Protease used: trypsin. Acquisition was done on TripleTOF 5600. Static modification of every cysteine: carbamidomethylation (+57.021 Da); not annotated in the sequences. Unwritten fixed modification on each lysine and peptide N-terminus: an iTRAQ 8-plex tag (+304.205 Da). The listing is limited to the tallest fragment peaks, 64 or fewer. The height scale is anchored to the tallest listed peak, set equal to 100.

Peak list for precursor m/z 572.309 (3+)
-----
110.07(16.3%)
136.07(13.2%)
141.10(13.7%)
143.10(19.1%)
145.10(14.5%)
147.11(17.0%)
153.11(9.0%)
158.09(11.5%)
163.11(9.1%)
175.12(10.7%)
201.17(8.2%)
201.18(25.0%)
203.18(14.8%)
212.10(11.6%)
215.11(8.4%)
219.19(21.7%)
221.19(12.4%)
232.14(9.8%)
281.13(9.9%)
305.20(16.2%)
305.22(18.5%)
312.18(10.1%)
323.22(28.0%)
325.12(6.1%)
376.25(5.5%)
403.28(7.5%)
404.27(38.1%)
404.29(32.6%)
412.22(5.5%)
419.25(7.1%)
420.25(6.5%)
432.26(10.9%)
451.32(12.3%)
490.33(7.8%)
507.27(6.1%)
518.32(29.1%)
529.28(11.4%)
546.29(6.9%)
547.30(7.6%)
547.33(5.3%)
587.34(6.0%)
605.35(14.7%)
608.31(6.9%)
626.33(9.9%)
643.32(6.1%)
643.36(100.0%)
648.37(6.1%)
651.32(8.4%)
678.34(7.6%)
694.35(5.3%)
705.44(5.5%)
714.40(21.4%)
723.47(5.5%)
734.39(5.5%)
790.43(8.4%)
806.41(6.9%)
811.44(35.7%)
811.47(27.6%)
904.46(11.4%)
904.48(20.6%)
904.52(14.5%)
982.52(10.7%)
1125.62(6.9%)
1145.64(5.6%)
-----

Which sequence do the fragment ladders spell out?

The precursor is at m/z 572.309, its charge is 3+, and its neutral mass is 1713.905 Da.

Reading from the C-terminal end, the y series starts at water plus a proton (19.018):
y2 232.14: +213.12 = a gap that may be G + R, or N + V (this step gives no order)
y4 432.26: +200.12 = a gap that may be L/I + S, or T + V (this step gives no order)
y5 546.29: +114.03 = N
y6 643.36: +97.07 = P
y7 714.40: +71.04 = A
y8 811.44: +97.04 = P
y10 982.52: +171.08 = a gap that may be G + N (this step gives no order)
Beyond the last y ion, up to the whole peptide (MH+): 732.39 = an unread stretch

Here is the b series, read from the N-terminus and starting from a proton (1.007):
b1 404.29: +403.28 = V with the terminal +304.21
b2 518.32: +114.03 = N
b3 605.35: +87.03 = S
b5 790.43: +185.08 = a gap that may be A + N, or G + Q (this step gives no order)
b6 904.48: +114.05 = N

Joining the ladders at b 605.35 and y 982.52: 128.05 = Q
Joining the ladders at b 790.43 and y 982.52: 57.03 = G

Partial sequence: VNSQGNPAPN(200.12 Da)(213.12 Da).

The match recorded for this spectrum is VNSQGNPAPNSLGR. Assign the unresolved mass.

The gap of 200.12 is SL, calculated 200.116.
The gap of 213.12 is GR, calculated 213.123.
Peptide mass: 1713.906 Da (calculated).

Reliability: almost certain
Fragment ions: 232.14 y2, 432.26 y4, 546.29 y5, 643.36 y6, 714.40 y7, 811.44 y8, 982.52 y10, 404.29 b1, 518.32 b2, 605.35 b3, 790.43 b5, 904.48 b6, 215.11 y2-NH3, 529.28 y5-NH3, 626.33 y6-NH3, 587.34 b3-H2O, 490.33 a2